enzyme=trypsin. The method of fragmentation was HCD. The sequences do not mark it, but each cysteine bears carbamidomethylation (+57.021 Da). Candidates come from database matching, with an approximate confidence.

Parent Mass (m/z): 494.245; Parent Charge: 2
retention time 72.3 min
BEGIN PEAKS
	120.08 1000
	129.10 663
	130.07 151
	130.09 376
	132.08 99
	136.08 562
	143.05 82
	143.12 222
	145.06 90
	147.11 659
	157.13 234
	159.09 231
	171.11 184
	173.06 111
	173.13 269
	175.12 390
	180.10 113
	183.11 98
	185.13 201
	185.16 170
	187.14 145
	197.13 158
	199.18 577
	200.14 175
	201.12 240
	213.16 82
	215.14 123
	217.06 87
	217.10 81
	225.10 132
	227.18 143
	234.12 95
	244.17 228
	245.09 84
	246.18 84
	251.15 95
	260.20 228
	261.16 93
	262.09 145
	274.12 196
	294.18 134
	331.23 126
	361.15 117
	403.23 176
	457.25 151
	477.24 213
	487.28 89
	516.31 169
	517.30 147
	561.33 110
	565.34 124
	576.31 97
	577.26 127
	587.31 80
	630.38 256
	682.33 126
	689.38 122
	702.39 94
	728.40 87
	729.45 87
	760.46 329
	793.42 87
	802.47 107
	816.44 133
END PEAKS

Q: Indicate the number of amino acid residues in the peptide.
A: 9 residues long.

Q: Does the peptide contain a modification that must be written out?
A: No, none to report.

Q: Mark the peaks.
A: 120.08 is imm. F, 129.10 is y_1-H2O, 147.11 is y_1, 136.08 is imm. Y, 130.09 is y_1-NH3, 260.20 is y_2, 565.34 is y_5, 173.06 is b_2, 145.06 is a_2, 728.40 is y_6

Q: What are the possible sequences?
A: DGSYTGFIK
Conf.: 99%

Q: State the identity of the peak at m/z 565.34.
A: At m/z 565.34 the ion is y_5, which denotes the last 5 residues (TGFIK), charge 1+.

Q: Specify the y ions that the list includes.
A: y1, y2, y5 and y6.

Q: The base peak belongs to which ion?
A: The peak at m/z 120.08 comes from imm. F, that is, the immonium ion of phenylalanine.